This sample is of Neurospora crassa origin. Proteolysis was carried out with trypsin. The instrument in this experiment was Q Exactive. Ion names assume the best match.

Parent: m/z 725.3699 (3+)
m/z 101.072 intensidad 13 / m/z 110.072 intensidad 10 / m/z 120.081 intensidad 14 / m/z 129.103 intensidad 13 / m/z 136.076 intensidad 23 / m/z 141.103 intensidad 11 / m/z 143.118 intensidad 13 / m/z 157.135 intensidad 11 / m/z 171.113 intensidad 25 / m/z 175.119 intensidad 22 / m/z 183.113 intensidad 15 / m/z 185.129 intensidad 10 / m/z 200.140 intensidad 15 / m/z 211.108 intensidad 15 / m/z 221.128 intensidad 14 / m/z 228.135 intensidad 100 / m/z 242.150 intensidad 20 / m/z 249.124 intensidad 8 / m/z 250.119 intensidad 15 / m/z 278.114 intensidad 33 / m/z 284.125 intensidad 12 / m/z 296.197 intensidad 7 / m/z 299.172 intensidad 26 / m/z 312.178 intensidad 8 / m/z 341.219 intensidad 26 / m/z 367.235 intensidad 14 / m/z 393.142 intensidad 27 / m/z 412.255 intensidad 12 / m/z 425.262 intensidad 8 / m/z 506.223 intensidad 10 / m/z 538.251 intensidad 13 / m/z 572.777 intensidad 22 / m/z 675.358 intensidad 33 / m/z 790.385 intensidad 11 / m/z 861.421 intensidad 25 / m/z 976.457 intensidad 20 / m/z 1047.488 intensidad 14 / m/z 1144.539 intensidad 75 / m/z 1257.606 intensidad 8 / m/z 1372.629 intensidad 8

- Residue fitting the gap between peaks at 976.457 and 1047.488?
  Spacing 71.031 -> alanine (A), residue mass 71.037.

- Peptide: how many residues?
  Length: 19 residues.

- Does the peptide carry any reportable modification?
  None to report.

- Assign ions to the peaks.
  110.072 = imm(H); 136.076 = imm(Y); 157.135 = internal LA-CO; 175.119 = y1; 185.129 = internal LA; 200.140 = a2; 211.108 = b2-NH3; 228.135 = b2; 250.119 = internal NY-CO; 278.114 = internal NY; 284.125 = internal PAD; 299.172 = internal NLA; 312.178 = y2; 341.219 = b3; 393.142 = internal NYD; 412.255 = b4; 425.262 = y3; 506.223 = internal INYD; 572.777 = y10²⁺; 675.358 = y5; 790.385 = y6; 861.421 = y7; 976.457 = y8; 1047.488 = y9; 1144.539 = y10

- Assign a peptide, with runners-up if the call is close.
  INLAINYDLPADADSYLHR
Match probability: 0.99

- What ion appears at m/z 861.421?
  m/z 861.421, ion y7, the last 7 residues (ADSYLHR), charge 1+.

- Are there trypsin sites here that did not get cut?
  Missed cleavages: none.